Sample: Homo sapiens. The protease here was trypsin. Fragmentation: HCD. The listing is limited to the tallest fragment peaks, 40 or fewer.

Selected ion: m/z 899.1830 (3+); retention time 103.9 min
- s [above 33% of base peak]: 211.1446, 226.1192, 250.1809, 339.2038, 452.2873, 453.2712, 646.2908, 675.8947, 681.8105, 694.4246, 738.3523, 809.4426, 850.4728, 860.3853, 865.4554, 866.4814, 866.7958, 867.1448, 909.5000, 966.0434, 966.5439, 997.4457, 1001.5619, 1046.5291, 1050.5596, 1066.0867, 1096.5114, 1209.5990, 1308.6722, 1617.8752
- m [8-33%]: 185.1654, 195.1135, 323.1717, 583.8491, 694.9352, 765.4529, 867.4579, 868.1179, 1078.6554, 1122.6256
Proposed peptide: LPIQLQ(deam)ALSLPLVVIVHGNQDNNAK, probability 0.98
Modifications: deamidation on Q6 | Formula: C121H203N33O36 | Calculated monoisotopic mass: 2694.5069 Da | Bond coverage: 12 of 24 | From protein: Signal transducer and activator of transcription 6 (STAT6, P42226) | Organism: Homo sapiens | Precursor neutral mass: 2694.527 Da
Peak identities: 860.3853 y8, 997.4457 y9, 809.4426 y15^2+, 211.1446 b2, 1066.0867 y20^2+, 909.5000 y17^2+, 1001.5619 y19^2+, 1096.5114 y10, 966.5439 y18^2+ M+1, 1617.8752 y15, 966.0434 y18^2+, 452.2873 b4, 339.2038 internal PIQ, 1308.6722 y12, 1209.5990 y11, 765.4529 b7, 1122.6256 y21^2+, 1078.6554 b10